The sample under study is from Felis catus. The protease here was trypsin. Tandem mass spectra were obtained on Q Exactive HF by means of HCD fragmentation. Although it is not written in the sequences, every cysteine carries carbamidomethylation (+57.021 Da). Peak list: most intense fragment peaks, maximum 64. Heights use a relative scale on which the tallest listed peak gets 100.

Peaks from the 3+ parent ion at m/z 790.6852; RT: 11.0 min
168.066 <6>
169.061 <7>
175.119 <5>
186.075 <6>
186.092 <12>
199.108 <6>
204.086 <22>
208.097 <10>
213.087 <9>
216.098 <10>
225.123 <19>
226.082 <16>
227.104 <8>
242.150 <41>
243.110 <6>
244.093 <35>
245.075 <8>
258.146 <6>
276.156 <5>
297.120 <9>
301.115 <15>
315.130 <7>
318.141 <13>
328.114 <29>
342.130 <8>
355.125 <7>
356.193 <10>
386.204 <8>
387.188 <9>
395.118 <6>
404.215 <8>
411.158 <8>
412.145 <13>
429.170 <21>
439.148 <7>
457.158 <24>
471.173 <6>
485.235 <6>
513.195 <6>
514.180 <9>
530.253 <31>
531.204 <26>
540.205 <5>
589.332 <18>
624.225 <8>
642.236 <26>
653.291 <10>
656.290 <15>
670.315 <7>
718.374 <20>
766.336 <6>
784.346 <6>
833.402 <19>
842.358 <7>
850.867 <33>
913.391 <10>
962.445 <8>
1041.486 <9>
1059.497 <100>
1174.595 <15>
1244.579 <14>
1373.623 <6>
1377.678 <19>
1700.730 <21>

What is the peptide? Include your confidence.
LQNEGQPDDEGQPEDEGKQEK (near certain)

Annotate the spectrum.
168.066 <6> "unassigned"
169.061 <7> "unassigned"
175.119 <5> "unassigned"
186.075 <6> "unassigned"
186.092 <12> "unassigned"
199.108 <6> "int PE-28"
204.086 <22> "unassigned"
208.097 <10> "unassigned"
213.087 <9> "int PD"
216.098 <10> "int NE-28"
225.123 <19> "b(2)-17"
226.082 <16> "int NE-18"
227.104 <8> "int PE"
242.150 <41> "b(2)"
243.110 <6> "int QN"
244.093 <35> "int NE"
245.075 <8> "int DE"
258.146 <6> "y(2)-18"
276.156 <5> "y(2)"
297.120 <9> "int EGQ-18"
301.115 <15> "int NEG"
315.130 <7> "int EGQ"
318.141 <13> "unassigned"
328.114 <29> "int PDD"
342.130 <8> "int PED"
355.125 <7> "unassigned"
356.193 <10> "b(3)"
386.204 <8> "y(3)-18"
387.188 <9> "y(3)-17"
395.118 <6> "unassigned"
404.215 <8> "y(3)"
411.158 <8> "unassigned"
412.145 <13> "unassigned"
429.170 <21> "unassigned"
439.148 <7> "unassigned"
457.158 <24> "int PDDE"
471.173 <6> "int PEDE"
485.235 <6> "b(4)"
513.195 <6> "unassigned"
514.180 <9> "int PDDEG"
530.253 <31> "y(9)^2"
531.204 <26> "unassigned"
540.205 <5> "unassigned"
589.332 <18> "y(5)"
624.225 <8> "unassigned"
642.236 <26> "int PDDEGQ"
653.291 <10> "b(6)-17"
656.290 <15> "int PEDEGK"
670.315 <7> "b(6)"
718.374 <20> "y(6)"
766.336 <6> "unassigned"
784.346 <6> "unassigned"
833.402 <19> "y(7)"
842.358 <7> "y(15)-17^2"
850.867 <33> "y(15)^2"
913.391 <10> "unassigned"
962.445 <8> "y(8)"
1041.486 <9> "y(9)-18"
1059.497 <100> "y(9)"
1174.595 <15> "unassigned"
1244.579 <14> "y(11)"
1373.623 <6> "y(12)"
1377.678 <19> "unassigned"
1700.730 <21> "y(15)"

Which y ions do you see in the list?
y2, y3, y5, y6, y7, y8, y9, y11, y12 and y15.

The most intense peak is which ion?
The peak at m/z 1059.497 is assigned to y(9), which represents the last 9 residues (PEDEGKQEK), charge 1+.

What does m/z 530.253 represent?
It is y(9)^2 at m/z 530.253: the last 9 residues (PEDEGKQEK), charge 2+.